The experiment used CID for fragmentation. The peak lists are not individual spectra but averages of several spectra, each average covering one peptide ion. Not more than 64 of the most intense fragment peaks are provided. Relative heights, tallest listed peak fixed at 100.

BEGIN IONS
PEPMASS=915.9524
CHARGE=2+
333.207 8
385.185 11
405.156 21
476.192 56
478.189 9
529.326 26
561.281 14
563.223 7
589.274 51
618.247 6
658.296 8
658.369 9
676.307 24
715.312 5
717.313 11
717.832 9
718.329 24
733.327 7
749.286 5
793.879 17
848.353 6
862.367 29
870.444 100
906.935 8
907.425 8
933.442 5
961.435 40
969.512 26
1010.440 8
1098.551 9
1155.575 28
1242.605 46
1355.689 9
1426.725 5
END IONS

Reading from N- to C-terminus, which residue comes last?
Lysine, symbol K.

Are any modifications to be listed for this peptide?
Yes, this peptide carries carbamidomethylation on C3.

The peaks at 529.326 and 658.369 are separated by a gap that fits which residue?
The spacing comes out at 129.043. That corresponds to glutamate (E), residue mass 129.043.

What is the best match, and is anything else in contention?
MIC[+57.0215]AISGEVPDEPVVSK
Estimated confidence: secure, 99%

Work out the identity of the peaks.
  333.21 y3
  529.33 y5
  658.37 y6
  870.44 y8
  969.51 y9
  1098.55 y10
  1155.58 y11
  1242.61 y12
  1355.69 y13
  1426.73 y14
  793.88 y15 2+
  405.16 b3
  476.19 b4
  589.27 b5
  676.31 b6
  733.33 b7
  862.37 b8
  961.44 b9
  658.30 b6-H2O
  715.31 b7-H2O
  561.28 a5
  933.44 a9
  906.94 parent-H2O 2+
  907.43 parent-NH3 2+

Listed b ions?
b3, b4, b5, b6, b7, b8 and b9.

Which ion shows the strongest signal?
For m/z 870.444, the assignment is y8: the last 8 residues (PDEPVVSK), charge 1+.